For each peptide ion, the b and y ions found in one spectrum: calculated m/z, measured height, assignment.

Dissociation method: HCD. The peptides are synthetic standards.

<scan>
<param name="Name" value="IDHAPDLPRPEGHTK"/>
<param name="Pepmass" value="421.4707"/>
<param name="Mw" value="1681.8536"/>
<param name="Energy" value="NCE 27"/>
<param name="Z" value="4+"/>
<mass>147.1128 193.1133 219.1108 221.6241 229.1183 248.1605 267.6372 307.8349 325.1506 334.6718 345.5296 366.1772 381.6927 385.2194 412.7223 416.2228 437.2143 442.2408 461.2487 485.5881 512.9233 517.7907 523.9305 534.2671 571.2834 575.3042 621.3173 623.8306 649.2940 649.8280 659.3491 668.3362 762.3781 921.4901</mass>
<ab>8 1 1 3 3 8 1 6 10 1 4 15 1 1 4 11 21 2 100 9 3 21 38 1 1 11 2 23 27 1 17 4 3 1</ab>
<assignment>"y1" "y3^2+" "b4^2+" "y4^2+" "b2" "y2" "b5^2+" "y8^3+" "b6^2+" "y6^2+" "y9^3+" "b3" "b7^2+" "y3" "y7^2+" "y11^3+" "b4" "y4" "y8^2+" "y13^3+" "b14^3+" "y9^2+" "y14^3+" "b5" "y5" "y10^2+" "b11^2+" "y11^2+" "b6" "b12^2+" "y12^2+" "y6" "b7" "y8"</assignment>
</scan>

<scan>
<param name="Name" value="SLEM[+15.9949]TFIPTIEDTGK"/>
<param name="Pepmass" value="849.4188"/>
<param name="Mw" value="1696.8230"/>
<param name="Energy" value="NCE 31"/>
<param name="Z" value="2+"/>
<mass>147.1128 201.1234 204.1343 305.1819 330.1660 420.2089 430.7216 477.2014 549.2515 578.2490 662.3356 684.8394 725.3174 763.3832 838.4015 860.4360 973.5201 1120.5885 1221.6361 1368.6715 1497.7141</mass>
<ab>1 12 3 7 9 8 1 5 11 3 6 1 3 3 1 100 21 11 10 2 1</ab>
<assignment>"y1" "b2" "y2" "y3" "b3" "y4" "y8^2+" "b4" "y5" "b5" "y6" "y12^2+" "b6" "y7" "b7" "y8" "y9" "y10" "y11" "y12" "y13"</assignment>
</scan>

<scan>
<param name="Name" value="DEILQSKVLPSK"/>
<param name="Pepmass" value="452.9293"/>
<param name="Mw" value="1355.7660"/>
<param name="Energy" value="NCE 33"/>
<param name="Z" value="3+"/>
<mass>147.1128 234.1448 245.0768 331.1976 358.1609 379.7422 443.7715 444.2816 471.2449 500.3135 543.3501 556.8555 621.3768 671.4450 758.4771 886.5356 999.6197</mass>
<ab>74 26 84 100 4 6 16 36 4 54 18 17 5 12 58 25 9</ab>
<assignment>"y1" "y2" "b2" "y3" "b3" "y7^2+" "y8^2+" "y4" "b4" "y9^2+" "y5" "y10^2+" "y11^2+" "y6" "y7" "y8" "y9"</assignment>
</scan>

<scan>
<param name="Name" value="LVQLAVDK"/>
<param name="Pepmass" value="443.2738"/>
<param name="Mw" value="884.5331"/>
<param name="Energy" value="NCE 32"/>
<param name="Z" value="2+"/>
<mass>147.1128 213.1598 262.1397 337.1976 341.2183 361.2082 386.7318 432.2453 545.3293 673.3879 772.4564</mass>
<ab>32 48 31 7 15 26 3 39 38 100 26</ab>
<assignment>"y1" "b2" "y2" "y6^2+" "b3" "y3" "y7^2+" "y4" "y5" "y6" "y7"</assignment>
</scan>

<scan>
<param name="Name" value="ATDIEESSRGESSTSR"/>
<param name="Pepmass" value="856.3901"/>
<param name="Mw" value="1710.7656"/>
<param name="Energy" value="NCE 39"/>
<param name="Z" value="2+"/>
<mass>175.1190 262.1510 288.1190 401.2031 450.2307 483.7336 527.2496 537.2627 591.7709 656.2922 712.8342 723.3268 770.3477</mass>
<ab>51 14 48 17 11 16 32 29 20 10 100 37 12</ab>
<assignment>"y1" "y2" "b3" "b4" "y4" "y9^2+" "y10^2+" "y5" "y11^2+" "y12^2+" "y13^2+" "y7" "y14^2+"</assignment>
</scan>

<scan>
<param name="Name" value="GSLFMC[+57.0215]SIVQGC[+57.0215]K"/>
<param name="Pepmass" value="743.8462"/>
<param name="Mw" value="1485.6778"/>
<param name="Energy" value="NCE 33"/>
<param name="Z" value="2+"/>
<mass>145.0608 147.1128 258.1448 307.1435 364.1649 405.2133 476.2230 492.2235 536.2537 541.7432 591.2919 615.2774 704.3760 791.4080 951.4387 1082.4791 1229.5476 1342.6316</mass>
<ab>4 18 38 18 69 14 8 56 2 5 67 3 22 59 100 88 31 2</ab>
<assignment>"b2" "y1" "b3" "y2" "y3" "b4" "y8^2+" "y4" "b5" "y9^2+" "y5" "y10^2+" "y6" "y7" "y8" "y9" "y10" "y11"</assignment>
</scan>

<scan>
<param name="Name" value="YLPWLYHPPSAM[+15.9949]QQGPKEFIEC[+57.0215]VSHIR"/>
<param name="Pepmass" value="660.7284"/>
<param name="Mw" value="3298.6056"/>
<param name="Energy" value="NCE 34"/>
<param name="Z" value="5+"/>
<mass>175.1190 213.1346 256.6506 277.1547 288.2030 306.1848 386.2001 425.2619 450.7214 473.2467 505.5977 507.2635 512.2939 524.6048 560.2867 567.2910 580.7977 611.3624 645.3190 663.3375 673.3708 709.3665 744.0296 757.8928 771.3930 776.3806 786.4036 822.0668 850.4329 900.4356 914.4622 1005.9984 1013.5197 1115.5408 1160.5881 1164.0671 1289.6307</mass>
<ab>39 5 15 32 18 8 15 28 7 2 2 3 100 3 18 4 3 40 4 3 6 7 12 8 48 43 14 5 5 39 10 5 10 6 10 10 7</ab>
<assignment>"y1" "y3^2+" "y4^2+" "b2" "y2" "y5^2+" "y6^2+" "y3" "y7^2+" "y11^3+" "y12^3+" "y8^2+" "y4" "y13^3+" "b4" "y14^3+" "y9^2+" "y5" "y10^2+" "b11^2+" "b5" "y11^2+" "y19^3+" "y12^2+" "y6" "y20^3+" "y13^2+" "y21^3+" "y14^2+" "y7" "y15^2+" "b17^2+" "y8" "y19^2+" "y9" "y20^2+" "y10"</assignment>
</scan>

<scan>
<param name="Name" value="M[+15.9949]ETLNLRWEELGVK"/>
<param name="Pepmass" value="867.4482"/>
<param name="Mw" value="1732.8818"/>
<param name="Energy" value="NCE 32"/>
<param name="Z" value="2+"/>
<mass>147.1128 246.1812 277.0853 303.2027 378.1329 416.2867 545.3293 595.2872 659.8085 729.4092 793.9305 860.4512 1016.5524 1129.6365 1189.5670 1243.6793 1318.6096 1356.7634 1457.8110 1488.7151 1587.7836</mass>
<ab>100 25 32 79 11 54 14 9 28 42 16 28 13 10 22 18 29 11 17 17 14</ab>
<assignment>"y1" "y2" "b2" "y3" "b3" "y4" "y5" "b9^2+" "b10^2+" "y12^2+" "y13^2+" "y7" "y8" "y9" "b9" "y10" "b10" "y11" "y12" "b12" "b13"</assignment>
</scan>

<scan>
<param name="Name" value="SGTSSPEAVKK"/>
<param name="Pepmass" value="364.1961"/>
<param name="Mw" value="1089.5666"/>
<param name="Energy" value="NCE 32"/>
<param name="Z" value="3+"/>
<mass>145.0608 147.1128 223.1603 246.1084 275.2078 336.2080 374.2762 379.7240 445.3133 574.3559 671.4086 758.4407 845.4727</mass>
<ab>49 82 19 15 82 100 22 32 41 33 67 20 18</ab>
<assignment>"b2" "y1" "y4^2+" "b3" "y2" "y6^2+" "y3" "y7^2+" "y4" "y5" "y6" "y7" "y8"</assignment>
</scan>

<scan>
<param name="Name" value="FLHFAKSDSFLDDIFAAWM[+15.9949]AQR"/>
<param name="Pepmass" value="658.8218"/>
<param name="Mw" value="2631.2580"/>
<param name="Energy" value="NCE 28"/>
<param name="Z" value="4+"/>
<mass>175.1190 261.1287 261.1598 303.1775 354.1683 374.2146 389.6869 398.2187 425.2054 473.7427 498.7396 521.2501 545.2871 546.2717 590.7929 595.2945 616.3242 618.9736 647.3350 704.8484 707.3293 753.6909 762.3619 778.3665 818.9039 831.4512 849.4036 892.4381 927.9567 963.4753 996.4720 1056.5149 1523.7166</mass>
<ab>9 2 6 8 20 21 13 6 9 1 8 32 2 1 4 2 3 3 6 6 48 1 100 42 69 1 29 24 16 13 7 2 2</ab>
<assignment>"y1" "y4^2+" "b2" "y2" "y5^2+" "y3" "y6^2+" "b3" "y7^2+" "b8^2+" "y8^2+" "y4" "b4" "b14^3+" "b10^2+" "b15^3+" "b5" "b16^3+" "b11^2+" "b12^2+" "y5" "b19^3+" "b13^2+" "y6" "b14^2+" "b7" "y7" "b15^2+" "b16^2+" "b17^2+" "y8" "b18^2+" "b13"</assignment>
</scan>

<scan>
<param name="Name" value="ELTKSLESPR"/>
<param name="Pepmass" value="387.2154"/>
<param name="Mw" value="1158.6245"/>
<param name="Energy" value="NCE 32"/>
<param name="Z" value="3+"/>
<mass>136.5895 175.1190 243.1339 272.1717 359.2037 408.7323 459.2562 488.2463 515.7982 601.3304 688.3624</mass>
<ab>8 81 5 57 100 13 21 95 9 17 75</ab>
<assignment>"y2^2+" "y1" "b2" "y2" "y3" "y7^2+" "y8^2+" "y4" "y9^2+" "y5" "y6"</assignment>
</scan>

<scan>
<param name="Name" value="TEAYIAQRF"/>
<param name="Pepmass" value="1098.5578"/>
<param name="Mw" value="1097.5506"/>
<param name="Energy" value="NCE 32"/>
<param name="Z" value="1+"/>
<mass>231.0975 302.1347 322.1874 465.1980 578.2820 634.3671 649.3192 868.4676 933.4789</mass>
<ab>32 95 25 76 15 18 17 100 31</ab>
<assignment>"b2" "b3" "y2" "b4" "b5" "y5" "b6" "y7" "b8"</assignment>
</scan>

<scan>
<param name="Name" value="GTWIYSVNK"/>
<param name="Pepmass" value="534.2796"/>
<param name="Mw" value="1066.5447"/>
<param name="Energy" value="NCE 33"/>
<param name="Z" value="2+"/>
<mass>147.1128 159.0764 261.1557 345.1557 360.2242 447.2562 455.2451 458.2398 610.3195 723.4036 909.4828</mass>
<ab>7 11 37 10 13 33 2 2 100 58 21</ab>
<assignment>"y1" "b2" "y2" "b3" "y3" "y4" "y7^2+" "b4" "y5" "y6" "y7"</assignment>
</scan>

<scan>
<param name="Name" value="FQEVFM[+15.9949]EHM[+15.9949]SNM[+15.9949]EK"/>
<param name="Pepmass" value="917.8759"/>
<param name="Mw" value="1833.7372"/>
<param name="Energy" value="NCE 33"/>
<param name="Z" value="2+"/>
<mass>147.1128 276.1343 405.1768 423.1908 504.2453 537.2337 624.2657 651.3137 666.2569 715.7911 771.3011 1037.4027 1331.5065 1430.5748</mass>
<ab>13 100 83 12 23 6 9 4 7 6 12 7 8 5</ab>
<assignment>"y1" "b2" "b3" "y3" "b4" "y4" "y5" "b5" "y10^2+" "y11^2+" "y6" "y8" "y10" "y11"</assignment>
</scan>